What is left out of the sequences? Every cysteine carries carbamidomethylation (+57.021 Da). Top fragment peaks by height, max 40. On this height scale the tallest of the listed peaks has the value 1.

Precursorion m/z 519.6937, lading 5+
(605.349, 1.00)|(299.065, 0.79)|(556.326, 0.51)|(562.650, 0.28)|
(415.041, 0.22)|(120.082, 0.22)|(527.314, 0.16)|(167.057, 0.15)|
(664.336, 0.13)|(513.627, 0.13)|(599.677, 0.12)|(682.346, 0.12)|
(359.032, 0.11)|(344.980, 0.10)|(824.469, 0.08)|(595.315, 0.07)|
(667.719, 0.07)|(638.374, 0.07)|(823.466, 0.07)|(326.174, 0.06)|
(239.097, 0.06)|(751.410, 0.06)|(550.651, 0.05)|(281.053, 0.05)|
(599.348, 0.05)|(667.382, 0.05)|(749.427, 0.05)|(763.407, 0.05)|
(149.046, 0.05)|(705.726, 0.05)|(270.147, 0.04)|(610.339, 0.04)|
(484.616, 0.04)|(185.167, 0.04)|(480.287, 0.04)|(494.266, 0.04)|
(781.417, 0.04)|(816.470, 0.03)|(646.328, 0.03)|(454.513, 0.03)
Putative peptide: TPAPLDSVFSSSERAHQVLRIRK
Estimated confidence: 0.90
Modified residues: none | Molecular formula: C113H188N36O34 | Calculated monoisotopic mass: 2593.4089 Da | Share of listed intensity explained: 51% | Source protein: Vitamin K-dependent protein C (PROC, P04070) | Position in protein: 19-41 | Organism: Homo sapiens | Measured neutral mass: 2593.432 Da | Order taken from the database: T1-A3, P4-L5, S11-K23
Annotation:
- 120.082: Imm-F
- 270.147: b3
- 326.174: internal PLD
- 480.287: b5
- 494.266: internal PAPLD
- 527.314: y13^3+
- 556.326: y14^3+
- 595.315: b6
- 605.349: y15^3+
- 638.374: y16^3+
- 664.336: b7-H2O
- 667.382: y17^3+
- 667.719: y17^3+ isotope
- 682.346: b7
- 705.726: y18^3+
- 763.407: b8-H2O
- 781.417: b8

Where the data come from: Origin (species): Homo sapiens. These are HCD spectra.